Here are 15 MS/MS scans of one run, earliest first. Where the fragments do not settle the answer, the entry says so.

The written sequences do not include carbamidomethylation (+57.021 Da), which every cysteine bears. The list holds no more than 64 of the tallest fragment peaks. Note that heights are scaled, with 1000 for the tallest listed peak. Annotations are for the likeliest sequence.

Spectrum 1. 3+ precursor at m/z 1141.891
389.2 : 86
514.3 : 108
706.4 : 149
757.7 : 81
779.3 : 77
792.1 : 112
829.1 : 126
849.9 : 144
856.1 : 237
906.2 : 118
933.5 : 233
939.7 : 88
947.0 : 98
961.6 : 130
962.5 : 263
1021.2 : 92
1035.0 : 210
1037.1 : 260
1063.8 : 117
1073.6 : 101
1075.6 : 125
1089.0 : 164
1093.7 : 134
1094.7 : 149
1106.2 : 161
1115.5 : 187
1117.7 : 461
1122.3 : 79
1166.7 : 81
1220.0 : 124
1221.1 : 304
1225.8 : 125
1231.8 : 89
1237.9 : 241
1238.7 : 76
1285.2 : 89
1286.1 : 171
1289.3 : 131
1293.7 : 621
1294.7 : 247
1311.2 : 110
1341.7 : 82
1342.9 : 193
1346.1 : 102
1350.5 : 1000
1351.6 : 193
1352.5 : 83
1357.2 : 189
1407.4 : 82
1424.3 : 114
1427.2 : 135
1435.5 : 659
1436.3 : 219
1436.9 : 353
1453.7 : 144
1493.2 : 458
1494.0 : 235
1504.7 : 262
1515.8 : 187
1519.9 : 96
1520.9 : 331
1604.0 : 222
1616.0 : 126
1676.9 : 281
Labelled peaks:
- 779.3: b14(2+)
- 856.1: y14(2+)
- 906.2: b16(2+)
- 962.5: y8
- 1035.0: y17(2+)
- 1037.1: b18(2+)
- 1075.6: y9
- 1093.7: b19(2+)
- 1221.1: y20(2+)
- 1231.8: b21(2+)
- 1289.3: b22(2+)
- 1293.7: y21(2+)
- 1350.5: y22(2+)
- 1407.4: y23(2+)
- 1435.5: y24(2+)
- 1493.2: y25(2+)
- 1504.7: b26(2+)
Proposed sequence: FAGYDGIIFENQSDRPVYLYIN[+0.9840]DDTVELR (likely); alternatively FAGYDGIIFENQSDRPVYLYINDDTVELR as its M+1 isotope (unlikely)

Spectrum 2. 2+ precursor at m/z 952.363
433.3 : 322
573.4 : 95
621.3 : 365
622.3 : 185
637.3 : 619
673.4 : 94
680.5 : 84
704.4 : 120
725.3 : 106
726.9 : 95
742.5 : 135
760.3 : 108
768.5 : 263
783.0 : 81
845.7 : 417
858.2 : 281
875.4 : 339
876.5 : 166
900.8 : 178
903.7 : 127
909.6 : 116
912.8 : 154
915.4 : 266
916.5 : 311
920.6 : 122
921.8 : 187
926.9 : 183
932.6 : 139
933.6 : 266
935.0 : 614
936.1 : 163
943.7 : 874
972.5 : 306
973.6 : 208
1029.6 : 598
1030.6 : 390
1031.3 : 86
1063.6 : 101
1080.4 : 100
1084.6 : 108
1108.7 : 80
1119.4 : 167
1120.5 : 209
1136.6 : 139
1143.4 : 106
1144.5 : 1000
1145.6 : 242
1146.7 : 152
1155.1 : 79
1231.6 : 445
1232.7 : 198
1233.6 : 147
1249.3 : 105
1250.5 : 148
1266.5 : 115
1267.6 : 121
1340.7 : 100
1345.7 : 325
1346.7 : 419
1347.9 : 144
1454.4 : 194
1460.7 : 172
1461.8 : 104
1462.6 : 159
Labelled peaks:
- 433.3: y5
- 637.3: y7
- 673.4: b6
- 742.5: b7-H2O
- 760.3: b7
- 768.5: y8
- 845.7: y17(2+)
- 875.4: b8
- 876.5: b8 isotope
- 915.4: y9 or b9-NH3
- 932.6: b9
- 943.7: prec-H2O(2+)
- 972.5: y10
- 973.6: y10 isotope
- 1029.6: y11
- 1030.6: y11 isotope
- 1108.7: a11
- 1119.4: b11-NH3
- 1136.6: b11
- 1144.5: y12
- 1145.6: y12 isotope
- 1231.6: y13
- 1232.7: y13 isotope
- 1250.5: b12-NH3
- 1267.6: b12
- 1345.7: y14
- 1460.7: y15
- 1461.8: y15 isotope
Proposed sequence: VDNDDNSN[+0.9840]GGFMGM[+15.9949]GGGSR (probable)
Calculated monoisotopic mass: 1902.7109 Da | Explained intensity: 58% | Bond coverage: 10 of 18 | Protein's organism: Eubacterium limosum

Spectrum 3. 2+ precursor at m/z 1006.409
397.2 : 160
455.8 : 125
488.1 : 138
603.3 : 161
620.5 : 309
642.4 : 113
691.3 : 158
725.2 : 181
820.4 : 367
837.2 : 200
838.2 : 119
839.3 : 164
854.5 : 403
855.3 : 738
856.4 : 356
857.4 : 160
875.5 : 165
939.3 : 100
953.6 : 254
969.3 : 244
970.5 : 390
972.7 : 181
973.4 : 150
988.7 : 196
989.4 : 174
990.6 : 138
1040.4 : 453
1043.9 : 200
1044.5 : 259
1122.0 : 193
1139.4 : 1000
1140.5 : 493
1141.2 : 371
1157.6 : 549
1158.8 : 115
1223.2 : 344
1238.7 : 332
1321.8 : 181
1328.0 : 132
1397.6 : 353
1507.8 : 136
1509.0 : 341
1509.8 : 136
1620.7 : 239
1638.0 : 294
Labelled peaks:
- 603.3: y5-NH3
- 620.5: y5
- 642.4: b6-H2O
- 691.3: y6
- 854.5: y7
- 855.3: b8-H2O
- 856.4: b8-H2O isotope
- 969.3: y8
- 972.7: b9
- 1040.4: y9
- 1139.4: y10
- 1140.5: y10 isotope
- 1238.7: y11
- 1321.8: b12
- 1507.8: b14
Proposed sequence: EGDNDENVVADYADQN[+0.9840]SR (likely); alternatively EGDNDENVVADYADQ[+0.9840]NSR (unlikely)
Protein's organism: Eubacterium limosum

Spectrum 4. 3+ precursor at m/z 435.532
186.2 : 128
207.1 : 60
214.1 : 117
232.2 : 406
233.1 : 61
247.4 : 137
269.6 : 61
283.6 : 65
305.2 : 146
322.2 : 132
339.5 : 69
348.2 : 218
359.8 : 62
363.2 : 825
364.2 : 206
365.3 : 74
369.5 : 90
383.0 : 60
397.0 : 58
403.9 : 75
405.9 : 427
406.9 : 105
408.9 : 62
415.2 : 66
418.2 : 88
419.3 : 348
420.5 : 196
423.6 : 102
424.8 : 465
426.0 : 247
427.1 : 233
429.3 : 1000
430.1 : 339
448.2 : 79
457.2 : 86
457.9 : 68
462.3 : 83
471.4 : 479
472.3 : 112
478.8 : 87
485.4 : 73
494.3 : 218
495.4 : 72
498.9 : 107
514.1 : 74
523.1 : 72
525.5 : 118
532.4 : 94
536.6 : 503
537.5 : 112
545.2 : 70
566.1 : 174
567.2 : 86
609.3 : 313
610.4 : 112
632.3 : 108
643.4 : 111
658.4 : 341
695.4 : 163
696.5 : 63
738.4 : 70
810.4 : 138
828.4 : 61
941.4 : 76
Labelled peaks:
- 214.1: y2-H2O
- 232.2: y2
- 283.6: b5(2+)
- 305.2: y5(2+)
- 348.2: b6(2+)
- 363.2: y3
- 364.2: y3 isotope
- 405.9: b7(2+)
- 429.3: prec-H2O(3+)
- 462.3: b8-H2O(2+)
- 471.4: b8(2+)
- 494.3: y4
- 495.4: y4 isotope
- 536.6: b9(2+)
- 609.3: y5
- 610.4: y5 isotope
- 695.4: b6
- 696.5: b6 isotope
- 738.4: y6
- 810.4: b7
- 941.4: b8
Proposed sequence: SEHVIEDMMGR as its M+1 isotope (confident)
Calculated monoisotopic mass: 1302.5697 Da | Explained intensity: 52% | Bond coverage: 5 of 10

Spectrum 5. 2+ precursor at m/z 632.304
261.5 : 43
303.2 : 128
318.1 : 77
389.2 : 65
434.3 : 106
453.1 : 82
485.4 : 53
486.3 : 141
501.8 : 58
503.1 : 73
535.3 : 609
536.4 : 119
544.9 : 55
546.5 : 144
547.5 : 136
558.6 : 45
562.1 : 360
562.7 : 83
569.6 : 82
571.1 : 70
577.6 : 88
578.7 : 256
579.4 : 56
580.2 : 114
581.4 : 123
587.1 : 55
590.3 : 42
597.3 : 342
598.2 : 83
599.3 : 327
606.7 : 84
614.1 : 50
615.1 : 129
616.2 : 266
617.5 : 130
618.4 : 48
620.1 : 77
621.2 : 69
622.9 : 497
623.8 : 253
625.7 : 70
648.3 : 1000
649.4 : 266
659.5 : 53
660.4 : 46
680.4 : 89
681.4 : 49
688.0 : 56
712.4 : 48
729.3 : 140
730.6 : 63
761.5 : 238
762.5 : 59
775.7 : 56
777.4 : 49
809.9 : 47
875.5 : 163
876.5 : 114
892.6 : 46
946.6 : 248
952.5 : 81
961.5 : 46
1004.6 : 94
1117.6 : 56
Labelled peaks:
- 303.2: y3
- 318.1: b3
- 389.2: b4
- 434.3: y4
- 486.3: b5-NH3
- 503.1: b5
- 535.3: y5
- 536.4: y5 isotope
- 616.2: b6
- 622.9: prec-H2O(2+)
- 648.3: y6
- 649.4: y6 isotope
- 712.4: b7-NH3
- 729.3: b7
- 761.5: y7
- 762.5: y7 isotope
- 875.5: y8
- 876.5: y8 isotope
- 946.6: y9
- 961.5: b9
Proposed sequence: SN[+0.9840]DANIITMGAR (probable)
Calculated monoisotopic mass: 1262.5925 Da | Explained intensity: 50% | Bond coverage: 7 of 11 | Protein's organism: Eubacterium limosum

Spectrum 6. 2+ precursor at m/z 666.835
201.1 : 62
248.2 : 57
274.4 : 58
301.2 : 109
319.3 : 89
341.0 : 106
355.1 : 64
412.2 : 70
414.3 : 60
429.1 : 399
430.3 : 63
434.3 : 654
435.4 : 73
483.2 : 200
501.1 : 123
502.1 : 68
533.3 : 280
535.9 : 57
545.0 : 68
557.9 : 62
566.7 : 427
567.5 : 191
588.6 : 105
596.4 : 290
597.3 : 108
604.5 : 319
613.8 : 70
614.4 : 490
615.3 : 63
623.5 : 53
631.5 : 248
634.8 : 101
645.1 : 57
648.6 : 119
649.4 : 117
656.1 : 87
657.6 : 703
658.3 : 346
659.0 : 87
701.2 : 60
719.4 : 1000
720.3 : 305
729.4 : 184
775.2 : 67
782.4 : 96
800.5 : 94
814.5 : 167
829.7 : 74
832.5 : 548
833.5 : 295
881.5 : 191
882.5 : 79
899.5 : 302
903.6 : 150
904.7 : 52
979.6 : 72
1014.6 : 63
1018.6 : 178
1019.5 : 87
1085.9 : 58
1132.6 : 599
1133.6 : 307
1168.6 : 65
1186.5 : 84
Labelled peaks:
- 201.1: b2
- 248.2: y2
- 301.2: y3-H2O
- 319.3: y3
- 412.2: b4-H2O
- 430.3: b4
- 434.3: y4
- 435.4: y4 isotope
- 483.2: b5-H2O
- 533.3: y5
- 557.9: y11-H2O(2+)
- 566.7: y11(2+)
- 596.4: b6-H2O
- 604.5: y6
- 614.4: b6
- 615.3: b6 isotope
- 623.5: y12(2+)
- 657.6: prec-H2O(2+)
- 719.4: y7
- 720.3: y7 isotope
- 729.4: b7
- 782.4: b8-H2O
- 800.5: b8
- 814.5: y8-H2O
- 832.5: y8
- 833.5: y8 isotope
- 881.5: b9-H2O
- 899.5: b9
- 903.6: y9
- 904.7: y9 isotope
- 1014.6: b10
- 1018.6: y10
- 1019.5: y10 isotope
- 1132.6: y11
- 1133.6: y11 isotope
- 1168.6: b12-H2O
- 1186.5: b12
Proposed sequence: SINDALN[+0.9840]AVDATK (confident)
Calculated monoisotopic mass: 1331.6569 Da | Explained intensity: 74% | Bond coverage: 12 of 12 | Protein's organism: Eubacterium limosum

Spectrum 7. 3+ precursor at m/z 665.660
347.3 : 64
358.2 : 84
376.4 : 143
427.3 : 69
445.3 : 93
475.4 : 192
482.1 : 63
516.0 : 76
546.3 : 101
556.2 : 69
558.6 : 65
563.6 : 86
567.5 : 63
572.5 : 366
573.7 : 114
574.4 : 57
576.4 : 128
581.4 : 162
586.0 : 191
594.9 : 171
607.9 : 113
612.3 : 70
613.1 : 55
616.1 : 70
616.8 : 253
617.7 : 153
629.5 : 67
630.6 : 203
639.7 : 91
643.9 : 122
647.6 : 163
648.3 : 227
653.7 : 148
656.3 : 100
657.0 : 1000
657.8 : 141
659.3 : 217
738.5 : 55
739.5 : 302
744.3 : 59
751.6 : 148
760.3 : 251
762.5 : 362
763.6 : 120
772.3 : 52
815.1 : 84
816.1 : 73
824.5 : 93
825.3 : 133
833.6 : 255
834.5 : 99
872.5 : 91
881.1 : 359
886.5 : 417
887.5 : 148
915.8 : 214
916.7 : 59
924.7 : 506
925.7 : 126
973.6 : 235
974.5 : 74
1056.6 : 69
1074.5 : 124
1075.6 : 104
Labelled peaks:
- 347.3: y3
- 475.4: y4
- 516.0: b10-H2O(2+)
- 546.3: y5
- 572.5: b11-H2O(2+)
- 581.4: b11(2+)
- 607.9: b12-H2O(2+)
- 616.8: b12(2+)
- 629.5: y6-H2O
- 647.6: y6
- 751.6: b15-H2O(2+)
- 760.3: b15(2+)
- 762.5: y7
- 763.6: y7 isotope
- 824.5: b16(2+)
- 833.6: y8
- 834.5: y8 isotope
- 881.1: b17(2+)
- 924.7: b18(2+)
Proposed sequence: HTGCIASAYSIADTAQLSK as its M+1 isotope (probable)
Calculated monoisotopic mass: 1992.9575 Da | Explained intensity: 37% | Bond coverage: 8 of 18 | Protein's organism: Eubacterium limosum

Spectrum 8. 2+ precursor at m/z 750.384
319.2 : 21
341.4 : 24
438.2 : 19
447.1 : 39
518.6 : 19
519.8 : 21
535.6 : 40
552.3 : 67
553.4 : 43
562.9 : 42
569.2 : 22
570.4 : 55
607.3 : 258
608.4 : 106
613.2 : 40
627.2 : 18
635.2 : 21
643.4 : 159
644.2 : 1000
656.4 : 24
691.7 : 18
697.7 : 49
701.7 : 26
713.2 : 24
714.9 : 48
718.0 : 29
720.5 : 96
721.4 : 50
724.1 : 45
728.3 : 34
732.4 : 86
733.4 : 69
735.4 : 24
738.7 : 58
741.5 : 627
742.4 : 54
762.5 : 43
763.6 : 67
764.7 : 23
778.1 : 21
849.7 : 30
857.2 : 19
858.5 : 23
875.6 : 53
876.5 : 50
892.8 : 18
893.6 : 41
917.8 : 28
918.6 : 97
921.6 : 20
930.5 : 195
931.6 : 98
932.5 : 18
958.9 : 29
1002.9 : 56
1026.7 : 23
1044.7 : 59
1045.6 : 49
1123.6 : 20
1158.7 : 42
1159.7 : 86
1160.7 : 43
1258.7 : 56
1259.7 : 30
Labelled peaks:
- 319.2: y3
- 341.4: b3
- 438.2: b4-NH3
- 447.1: y4
- 552.3: b5-H2O
- 570.4: b5
- 607.3: y5
- 608.4: y5 isotope
- 720.5: y6
- 721.4: y6 isotope
- 741.5: prec-H2O(2+)
- 762.5: b7-H2O
- 763.6: b7-NH3
- 764.7: b7-NH3 isotope
- 875.6: b8-H2O
- 893.6: b8
- 930.5: y8
- 931.6: y8 isotope
- 1159.7: y10
- 1160.7: y10 isotope
- 1258.7: y11
- 1259.7: y11 isotope
Proposed sequence: QLVNN[+0.9840]PLICQSGR (possible); alternatively QLVN[+0.9840]NPLICQSGR (possible)
Protein's organism: Eubacterium limosum

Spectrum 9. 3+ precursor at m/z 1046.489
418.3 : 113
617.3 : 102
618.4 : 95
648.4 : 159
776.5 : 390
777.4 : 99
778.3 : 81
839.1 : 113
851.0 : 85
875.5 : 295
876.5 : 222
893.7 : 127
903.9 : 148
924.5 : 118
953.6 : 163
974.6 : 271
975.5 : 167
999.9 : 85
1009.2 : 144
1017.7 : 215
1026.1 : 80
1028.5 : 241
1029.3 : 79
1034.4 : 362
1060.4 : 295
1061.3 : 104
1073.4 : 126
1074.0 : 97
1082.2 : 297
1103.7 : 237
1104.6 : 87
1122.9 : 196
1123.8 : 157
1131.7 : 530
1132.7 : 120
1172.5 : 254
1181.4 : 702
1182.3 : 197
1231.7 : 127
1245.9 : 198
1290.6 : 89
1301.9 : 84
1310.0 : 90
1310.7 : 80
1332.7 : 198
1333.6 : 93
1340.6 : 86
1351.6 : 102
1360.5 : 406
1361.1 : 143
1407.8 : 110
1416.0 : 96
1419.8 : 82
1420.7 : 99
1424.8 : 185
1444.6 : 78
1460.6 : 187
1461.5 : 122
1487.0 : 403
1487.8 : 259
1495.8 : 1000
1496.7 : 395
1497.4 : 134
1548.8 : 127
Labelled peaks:
- 418.3: y4
- 648.4: y6
- 776.5: y7
- 777.4: y7 isotope
- 839.1: b14(2+)
- 875.5: y8
- 953.6: b16(2+)
- 974.6: y9
- 975.5: y9 isotope
- 1017.7: b17(2+)
- 1082.2: b18(2+)
- 1103.7: y10
- 1104.6: y10 isotope
- 1131.7: b19(2+)
- 1181.4: b20(2+)
- 1231.7: y11
- 1290.6: b11
- 1310.0: b22(2+)
- 1332.7: y12
- 1333.6: y12 isotope
- 1360.5: b23(2+)
- 1419.8: b12
- 1424.8: b24(2+)
- 1487.0: b26-H2O(2+)
- 1495.8: b26(2+)
Proposed sequence: EVTESMEENKLEQEQTQEVVQETEAAK as its M+1 isotope (probable)
Calculated monoisotopic mass: 3135.4401 Da | Explained intensity: 53% | Bond coverage: 14 of 26 | Protein's organism: Eubacterium limosum

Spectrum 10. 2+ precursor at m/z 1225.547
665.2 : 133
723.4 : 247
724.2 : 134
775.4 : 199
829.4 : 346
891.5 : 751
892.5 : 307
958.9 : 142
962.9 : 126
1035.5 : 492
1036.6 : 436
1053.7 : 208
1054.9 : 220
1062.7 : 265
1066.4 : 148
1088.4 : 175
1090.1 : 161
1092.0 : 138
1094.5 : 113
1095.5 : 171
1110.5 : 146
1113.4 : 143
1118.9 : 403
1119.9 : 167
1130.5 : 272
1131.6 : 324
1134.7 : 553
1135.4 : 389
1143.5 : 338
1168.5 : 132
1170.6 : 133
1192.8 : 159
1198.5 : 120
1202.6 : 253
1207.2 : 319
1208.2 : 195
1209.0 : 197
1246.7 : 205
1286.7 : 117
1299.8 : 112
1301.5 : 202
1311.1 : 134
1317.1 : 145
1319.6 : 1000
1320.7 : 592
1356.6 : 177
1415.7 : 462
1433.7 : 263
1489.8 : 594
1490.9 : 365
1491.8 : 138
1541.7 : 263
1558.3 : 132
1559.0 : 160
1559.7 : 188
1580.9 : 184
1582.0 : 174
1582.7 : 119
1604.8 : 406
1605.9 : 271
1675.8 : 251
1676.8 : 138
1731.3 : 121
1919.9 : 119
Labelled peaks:
- 723.4: y6
- 775.4: b7
- 829.4: b8-NH3
- 891.5: y8
- 892.5: y8 isotope
- 1035.5: y10
- 1118.9: y22(2+)
- 1131.6: b11
- 1134.7: y11
- 1168.5: y23(2+)
- 1170.6: b12-H2O
- 1319.6: y13
- 1320.7: y13 isotope
- 1415.7: b14
- 1489.8: y15
- 1490.9: y15 isotope
- 1541.7: b16-H2O
- 1559.7: b16
- 1604.8: y16
- 1605.9: y16 isotope
- 1675.8: y17
- 1676.8: y17 isotope
- 1919.9: y19
Proposed sequence: NVGEMEDAN[+0.9840]GIGQVGSPACGDIMK (likely); alternatively NVGEMEDANGIGQ[+0.9840]VGSPACGDIMK (unlikely)

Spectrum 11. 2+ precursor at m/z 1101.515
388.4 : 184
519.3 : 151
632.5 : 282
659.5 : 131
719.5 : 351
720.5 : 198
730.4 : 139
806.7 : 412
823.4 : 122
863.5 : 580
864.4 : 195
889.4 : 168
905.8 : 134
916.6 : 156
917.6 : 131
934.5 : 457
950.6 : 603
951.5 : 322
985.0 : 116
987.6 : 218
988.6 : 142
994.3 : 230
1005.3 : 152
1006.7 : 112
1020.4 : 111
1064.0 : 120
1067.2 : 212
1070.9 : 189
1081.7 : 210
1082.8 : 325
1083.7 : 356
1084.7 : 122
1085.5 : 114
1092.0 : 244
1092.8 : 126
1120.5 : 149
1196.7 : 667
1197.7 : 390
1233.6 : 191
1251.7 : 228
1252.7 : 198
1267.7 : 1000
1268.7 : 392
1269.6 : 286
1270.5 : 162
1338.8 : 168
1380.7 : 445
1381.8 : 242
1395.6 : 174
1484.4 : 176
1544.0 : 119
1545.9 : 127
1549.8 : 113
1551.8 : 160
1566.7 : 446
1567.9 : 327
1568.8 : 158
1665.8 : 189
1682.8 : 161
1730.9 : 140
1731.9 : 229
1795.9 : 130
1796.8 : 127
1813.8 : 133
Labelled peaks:
- 388.4: y3
- 519.3: y4
- 632.5: y5
- 719.5: y6
- 720.5: y6 isotope
- 806.7: y7
- 863.5: y8
- 864.4: y8 isotope
- 916.6: b9-H2O
- 934.5: b9
- 950.6: y9
- 951.5: y9 isotope
- 987.6: b10-H2O
- 988.6: b10-H2O isotope
- 994.3: y19(2+)
- 1081.7: y10
- 1092.0: prec-H2O(2+)
- 1120.5: b11
- 1196.7: y11
- 1197.7: y11 isotope
- 1233.6: b12-H2O
- 1251.7: b12
- 1252.7: b12 isotope
- 1267.7: y12
- 1268.7: y12 isotope
- 1338.8: b13
- 1380.7: y13
- 1381.8: y13 isotope
- 1395.6: b14
- 1549.8: y15-NH3
- 1551.8: b16-H2O
- 1566.7: y15
- 1567.9: y15 isotope
- 1682.8: b17
- 1795.9: b18-H2O
- 1796.8: b18-H2O isotope
- 1813.8: b18
Proposed sequence: LTGEAYGEIADMSGSSLMNVR as its M+1 isotope (confident)
Calculated monoisotopic mass: 2200.0140 Da | Explained intensity: 71% | Bond coverage: 13 of 20 | Protein's organism: Eubacterium limosum

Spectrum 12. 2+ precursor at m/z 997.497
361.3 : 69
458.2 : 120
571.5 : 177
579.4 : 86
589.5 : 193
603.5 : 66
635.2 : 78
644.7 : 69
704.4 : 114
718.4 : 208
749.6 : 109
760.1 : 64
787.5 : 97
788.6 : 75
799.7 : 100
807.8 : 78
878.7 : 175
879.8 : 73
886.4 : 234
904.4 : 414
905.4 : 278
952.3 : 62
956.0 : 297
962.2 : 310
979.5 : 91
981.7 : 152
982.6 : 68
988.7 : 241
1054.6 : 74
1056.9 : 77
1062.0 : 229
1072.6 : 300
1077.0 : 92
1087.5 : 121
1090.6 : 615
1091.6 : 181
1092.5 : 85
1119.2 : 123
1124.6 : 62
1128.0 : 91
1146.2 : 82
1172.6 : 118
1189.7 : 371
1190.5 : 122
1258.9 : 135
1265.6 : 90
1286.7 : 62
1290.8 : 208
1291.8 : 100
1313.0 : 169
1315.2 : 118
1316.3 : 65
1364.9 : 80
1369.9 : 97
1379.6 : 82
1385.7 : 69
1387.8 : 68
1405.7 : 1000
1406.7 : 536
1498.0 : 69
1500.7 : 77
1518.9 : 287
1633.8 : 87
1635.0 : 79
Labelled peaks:
- 361.3: y3
- 458.2: b5-H2O
- 571.5: b6-H2O
- 589.5: b6
- 603.5: y5
- 704.4: b7
- 718.4: y6
- 760.1: y13(2+)
- 787.5: b8-H2O
- 886.4: b9-H2O or y8-H2O
- 904.4: y8
- 905.4: y8 isotope
- 988.7: prec-H2O(2+)
- 1072.6: b10-H2O or y9-H2O
- 1090.6: y9
- 1091.6: y9 isotope
- 1172.6: y10-NH3
- 1189.7: y10
- 1190.5: y10 isotope
- 1258.9: b12-H2O
- 1290.8: y11
- 1291.8: y11 isotope
- 1387.8: y12-H2O
- 1405.7: y12
- 1406.7: y12 isotope
- 1500.7: y13-H2O
- 1518.9: y13
- 1633.8: b15
- 1635.0: b15 isotope
Proposed sequence: GGTFLLN[+0.9840]TVWSVDELGER (confident)
Calculated monoisotopic mass: 1992.9793 Da | Explained intensity: 64% | Bond coverage: 9 of 17 | Protein's organism: Eubacterium limosum

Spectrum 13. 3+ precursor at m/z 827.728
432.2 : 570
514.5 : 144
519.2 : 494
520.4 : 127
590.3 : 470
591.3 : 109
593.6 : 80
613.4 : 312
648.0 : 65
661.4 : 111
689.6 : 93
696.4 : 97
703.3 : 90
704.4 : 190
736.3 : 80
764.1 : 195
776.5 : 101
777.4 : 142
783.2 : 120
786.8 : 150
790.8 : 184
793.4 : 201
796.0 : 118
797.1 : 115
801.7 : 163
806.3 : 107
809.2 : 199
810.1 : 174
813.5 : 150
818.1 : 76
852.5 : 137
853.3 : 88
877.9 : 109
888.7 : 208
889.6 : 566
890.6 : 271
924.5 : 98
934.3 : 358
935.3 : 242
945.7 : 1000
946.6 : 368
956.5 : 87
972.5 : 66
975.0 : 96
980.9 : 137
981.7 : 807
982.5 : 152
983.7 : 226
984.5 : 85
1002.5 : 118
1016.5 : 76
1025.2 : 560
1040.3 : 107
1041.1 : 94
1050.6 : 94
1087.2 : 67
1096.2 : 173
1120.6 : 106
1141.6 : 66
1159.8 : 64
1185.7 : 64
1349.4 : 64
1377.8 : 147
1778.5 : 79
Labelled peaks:
- 432.2: y3
- 519.2: y4
- 590.3: y5
- 591.3: y5 isotope
- 613.4: b6
- 703.3: y6
- 736.3: y13-H2O(2+)
- 776.5: b7
- 786.8: b14-H2O(2+) or y14-H2O(2+)
- 796.0: y14(2+) or b14(2+)
- 852.5: y15(2+)
- 934.3: y16(2+)
- 945.7: b17(2+)
- 980.9: b18(2+)
- 983.7: y17(2+)
- 1040.3: y18(2+)
Proposed sequence: VDGELVYITEEQVDDALASCPR as its M+2 isotope (probable)
Calculated monoisotopic mass: 2478.1584 Da | Explained intensity: 37% | Bond coverage: 8 of 21

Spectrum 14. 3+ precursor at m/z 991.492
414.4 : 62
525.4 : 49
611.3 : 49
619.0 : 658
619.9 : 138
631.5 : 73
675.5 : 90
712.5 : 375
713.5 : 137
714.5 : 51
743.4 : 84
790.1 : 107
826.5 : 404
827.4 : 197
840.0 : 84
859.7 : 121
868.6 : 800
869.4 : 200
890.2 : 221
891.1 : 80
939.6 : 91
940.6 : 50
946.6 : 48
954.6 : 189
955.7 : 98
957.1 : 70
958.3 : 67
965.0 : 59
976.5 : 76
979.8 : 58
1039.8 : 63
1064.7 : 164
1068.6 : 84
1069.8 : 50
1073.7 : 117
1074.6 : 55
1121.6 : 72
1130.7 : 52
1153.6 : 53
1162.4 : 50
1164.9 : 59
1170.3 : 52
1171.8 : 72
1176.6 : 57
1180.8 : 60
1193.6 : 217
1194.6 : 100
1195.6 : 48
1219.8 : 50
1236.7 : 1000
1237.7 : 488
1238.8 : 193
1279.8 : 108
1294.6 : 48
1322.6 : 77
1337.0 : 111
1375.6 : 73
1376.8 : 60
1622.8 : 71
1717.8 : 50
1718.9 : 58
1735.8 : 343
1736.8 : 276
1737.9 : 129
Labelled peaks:
- 414.4: b3
- 619.0: y12(2+)
- 675.5: y13(2+)
- 712.5: y7
- 713.5: y7 isotope
- 790.1: y15(2+)
- 826.5: y8
- 827.4: y8 isotope
- 859.7: b15-H2O(2+)
- 868.6: b15(2+)
- 890.2: y17(2+)
- 939.6: y9
- 940.6: y9 isotope
- 954.6: y18(2+)
- 976.5: b8-NH3
- 1039.8: y20(2+)
- 1064.7: b19-H2O(2+) or b9
- 1068.6: y10
- 1073.7: b19(2+)
- 1130.7: b20(2+)
- 1164.9: y22(2+)
- 1170.3: b21-H2O(2+)
- 1176.6: b10-NH3
- 1193.6: b10
- 1194.6: b10 isotope
- 1219.8: y12-NH3
- 1236.7: y12
- 1237.7: y12 isotope
- 1279.8: y24(2+)
- 1294.6: b11
- 1375.6: b12-H2O
- 1622.8: b14
- 1717.8: b15-H2O
- 1718.9: b15-NH3
- 1735.8: b15
- 1736.8: b15 isotope
Proposed sequence: NWITESYVAETVDNIPAELNPNPLGSK as its M+1 isotope (likely); alternatively NWITESYVAETVDNIPAELN[+0.9840]PNPLGSK (unlikely)

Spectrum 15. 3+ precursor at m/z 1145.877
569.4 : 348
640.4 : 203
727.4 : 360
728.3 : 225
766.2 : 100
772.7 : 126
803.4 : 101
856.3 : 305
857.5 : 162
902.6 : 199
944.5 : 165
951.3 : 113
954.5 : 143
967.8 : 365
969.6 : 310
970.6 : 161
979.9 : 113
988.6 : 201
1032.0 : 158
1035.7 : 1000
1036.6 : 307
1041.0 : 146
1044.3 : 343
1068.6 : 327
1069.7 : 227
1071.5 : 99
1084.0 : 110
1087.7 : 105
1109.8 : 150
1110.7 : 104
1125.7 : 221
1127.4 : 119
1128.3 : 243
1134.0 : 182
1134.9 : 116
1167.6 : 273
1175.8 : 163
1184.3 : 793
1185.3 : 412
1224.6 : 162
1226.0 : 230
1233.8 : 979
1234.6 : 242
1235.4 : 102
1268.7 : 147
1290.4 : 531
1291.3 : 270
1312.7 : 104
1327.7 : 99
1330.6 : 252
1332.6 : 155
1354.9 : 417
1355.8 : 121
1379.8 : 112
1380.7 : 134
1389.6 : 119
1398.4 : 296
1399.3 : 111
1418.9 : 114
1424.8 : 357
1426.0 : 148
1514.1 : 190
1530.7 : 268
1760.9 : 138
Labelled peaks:
- 569.4: y4
- 640.4: y5
- 727.4: y6
- 766.2: b16(2+)
- 856.3: y7
- 902.6: b9 or y15(2+)
- 969.6: y8
- 970.6: y8 isotope
- 988.6: b20(2+) or a11
- 1044.3: b21-H2O(2+)
- 1068.6: y9
- 1069.7: y9 isotope
- 1087.7: b12
- 1125.7: b22-H2O(2+)
- 1167.6: y10
- 1184.3: b23(2+)
- 1224.6: b24-H2O(2+)
- 1233.8: b24(2+)
- 1290.4: b25(2+)
- 1312.7: y11-H2O
- 1330.6: y11
- 1332.6: y24(2+)
- 1354.9: b26(2+)
- 1398.4: b27(2+)
- 1424.8: b28-H2O(2+)
- 1514.1: b29(2+)
- 1530.7: b16
- 1760.9: b18
Proposed sequence: YPVAVAGIMGGANSEITENTEYVVLESACFDK as its M+1 isotope (probable)
Calculated monoisotopic mass: 3433.6058 Da | Explained intensity: 55% | Bond coverage: 13 of 31 | Protein's organism: Eubacterium limosum

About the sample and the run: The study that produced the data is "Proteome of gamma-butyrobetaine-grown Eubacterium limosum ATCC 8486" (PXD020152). Organism: Eubacterium limosum. The digesting enzyme was trypsin. MS used: Orbitrap Fusion. Fragment tolerance: 0.5 m/z.